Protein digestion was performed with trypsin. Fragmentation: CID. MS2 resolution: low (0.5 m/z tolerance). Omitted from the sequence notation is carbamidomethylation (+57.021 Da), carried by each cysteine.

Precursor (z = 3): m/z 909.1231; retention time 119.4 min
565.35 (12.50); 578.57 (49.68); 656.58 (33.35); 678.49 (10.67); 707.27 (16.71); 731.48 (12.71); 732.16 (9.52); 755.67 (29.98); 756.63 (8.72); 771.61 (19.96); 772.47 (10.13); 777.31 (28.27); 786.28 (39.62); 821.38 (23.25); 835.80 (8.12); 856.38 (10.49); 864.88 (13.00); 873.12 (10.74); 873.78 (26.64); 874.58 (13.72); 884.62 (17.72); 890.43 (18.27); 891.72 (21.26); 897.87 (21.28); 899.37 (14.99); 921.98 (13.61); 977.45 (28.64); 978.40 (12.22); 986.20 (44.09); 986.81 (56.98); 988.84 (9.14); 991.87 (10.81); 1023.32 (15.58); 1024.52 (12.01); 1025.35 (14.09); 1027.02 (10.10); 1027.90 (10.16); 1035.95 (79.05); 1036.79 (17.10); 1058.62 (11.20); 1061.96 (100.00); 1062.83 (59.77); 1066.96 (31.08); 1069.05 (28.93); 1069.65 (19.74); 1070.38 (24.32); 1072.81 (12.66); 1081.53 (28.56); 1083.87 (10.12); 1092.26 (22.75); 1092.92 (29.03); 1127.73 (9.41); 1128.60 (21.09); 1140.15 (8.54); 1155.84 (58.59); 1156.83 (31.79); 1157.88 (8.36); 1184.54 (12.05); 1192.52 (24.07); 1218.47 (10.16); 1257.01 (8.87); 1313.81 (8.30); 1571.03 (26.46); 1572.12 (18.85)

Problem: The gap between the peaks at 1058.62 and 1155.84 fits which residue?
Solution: Observed 97.22, residue mass 97.05, matched to proline (P).

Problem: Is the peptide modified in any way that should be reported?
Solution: The answer is no.

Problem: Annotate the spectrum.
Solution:
mz,ion
565.35,y6
678.49,y7
1058.62,y10
1155.84,y11
578.57,y11^2+
707.27,y13^2+
771.61,y14^2+
821.38,y15^2+
986.20,y18^2+
1035.95,y19^2+
1092.26,y20^2+
1127.73,y21^2+
1192.52,y22^2+
1257.01,y23^2+
656.58,b7
755.67,b8
884.62,b9
1313.81,b13
1571.03,b15
786.28,b15^2+
1081.53,b20^2+
864.88,y16^2+ or y8
756.63,b8 M+1
1156.83,y11 M+1
1572.12,b15 M+1

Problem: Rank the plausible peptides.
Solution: GGVEEALVENSVETRPPPWLPASPGH (very high)

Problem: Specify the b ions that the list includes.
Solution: b7, b8, b9, b13, b15 and b20.